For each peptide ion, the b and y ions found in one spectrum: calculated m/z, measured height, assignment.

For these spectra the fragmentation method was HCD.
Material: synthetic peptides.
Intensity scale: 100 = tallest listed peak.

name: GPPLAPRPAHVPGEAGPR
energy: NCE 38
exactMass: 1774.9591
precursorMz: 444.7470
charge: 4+
ms2:
  155.08: 33  # b2
  175.12: 9  # y1
  252.13: 3  # b3
  272.17: 3  # y2
  329.19: 9  # y3
  342.18: 23  # y7^2
  400.23: 33  # y4
  436.26: 1  # b5
  460.24: 1  # y9^2
  529.27: 12  # y5
  544.29: 2  # y11^2
  586.29: 45  # y6
  622.34: 2  # y12^2
  670.86: 9  # y13^2
  683.35: 100  # y7
  706.38: 18  # y14^2
  762.92: 15  # y15^2
  782.42: 5  # y8
  857.50: 1  # b9
  919.47: 1  # y9
  1087.56: 7  # y11

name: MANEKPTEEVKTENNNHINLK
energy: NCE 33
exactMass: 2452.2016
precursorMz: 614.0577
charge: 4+
ms2:
  147.11: 47  # y1
  203.08: 21  # b2
  244.17: 12  # y4^2
  260.20: 17  # y2
  317.13: 13  # b3
  374.24: 35  # y3
  446.17: 9  # b4
  483.76: 13  # y8^2
  487.32: 22  # y4
  548.28: 8  # y9^2
  598.80: 27  # y10^2
  624.38: 21  # y5
  627.32: 54  # y16^3
  656.30: 10  # b17^3
  662.85: 39  # y11^2
  670.02: 19  # y17^3
  712.39: 19  # y12^2
  738.43: 10  # y6
  751.05: 31  # y19^3
  772.37: 9  # b7
  774.73: 33  # y20^3
  841.43: 12  # y14^2
  891.95: 9  # y15^2
  915.42: 12  # b16^2
  940.48: 100  # y16^2
  1004.53: 15  # y17^2
  1030.45: 10  # b9
  1196.60: 19  # y10

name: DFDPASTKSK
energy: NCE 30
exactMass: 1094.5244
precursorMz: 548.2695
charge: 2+
ms2:
  147.11: 15  # y1
  234.14: 5  # y2
  263.10: 47  # b2
  359.71: 59  # y7^2
  378.13: 30  # b3
  417.22: 23  # y8^2
  490.76: 10  # y9^2
  550.32: 13  # y5
  621.36: 13  # y6
  718.41: 100  # y7
  833.44: 37  # y8

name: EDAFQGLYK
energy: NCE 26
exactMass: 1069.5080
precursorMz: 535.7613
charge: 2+
ms2:
  147.11: 24  # y1
  245.08: 23  # b2
  304.67: 1  # y5^2
  310.18: 41  # y2
  316.11: 9  # b3
  378.21: 21  # y6^2
  413.73: 8  # y7^2
  423.26: 6  # y3
  463.18: 2  # b4
  471.24: 1  # y8^2
  480.28: 100  # y4
  608.34: 71  # y5
  648.26: 1  # b6
  755.41: 47  # y6
  761.35: 1  # b7
  826.45: 38  # y7
  941.47: 8  # y8